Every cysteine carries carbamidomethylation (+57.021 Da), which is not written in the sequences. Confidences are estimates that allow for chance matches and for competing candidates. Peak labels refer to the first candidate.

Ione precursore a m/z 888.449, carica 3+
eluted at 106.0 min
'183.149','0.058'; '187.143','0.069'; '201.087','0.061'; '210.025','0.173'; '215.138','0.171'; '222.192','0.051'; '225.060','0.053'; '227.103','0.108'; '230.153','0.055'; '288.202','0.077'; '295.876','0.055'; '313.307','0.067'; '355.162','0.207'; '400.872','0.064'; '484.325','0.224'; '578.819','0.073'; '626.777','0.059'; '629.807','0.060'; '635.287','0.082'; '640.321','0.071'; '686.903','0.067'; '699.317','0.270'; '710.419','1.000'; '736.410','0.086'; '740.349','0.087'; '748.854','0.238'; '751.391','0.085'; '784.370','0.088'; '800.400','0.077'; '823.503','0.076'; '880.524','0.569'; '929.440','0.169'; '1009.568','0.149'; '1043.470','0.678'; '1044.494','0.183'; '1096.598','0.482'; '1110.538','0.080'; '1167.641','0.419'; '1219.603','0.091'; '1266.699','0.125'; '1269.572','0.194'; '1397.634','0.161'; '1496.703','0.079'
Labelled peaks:
710.419  y6
1043.470  b10
880.524  y8
1096.598  y10
1167.641  y11
699.317  b13(2+)
748.854  b14(2+)
484.325  y4
355.162  PEQ internal
1269.572  b12
929.440  b9
1397.634  b13
1009.568  y9
1266.699  y12
227.103  PE internal
784.370  b15(2+)
740.349  b14-17(2+)
635.287  b12(2+)
1496.703  b14
288.202  y2
800.400  b8
823.503  y7
201.087  b2
626.777  b12-17(2+)
Suggested sequence: AEEAARATENPEQVASEGLPEPVLR (prob. 0.99)
Modified residues: none | Calculated monoisotopic mass: 2662.3198 Da | Share of listed intensity explained: 78%

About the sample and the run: Species listed for the study: Homo sapiens and Mus musculus. Cleavage enzyme: trypsin. Measured on Q Exactive.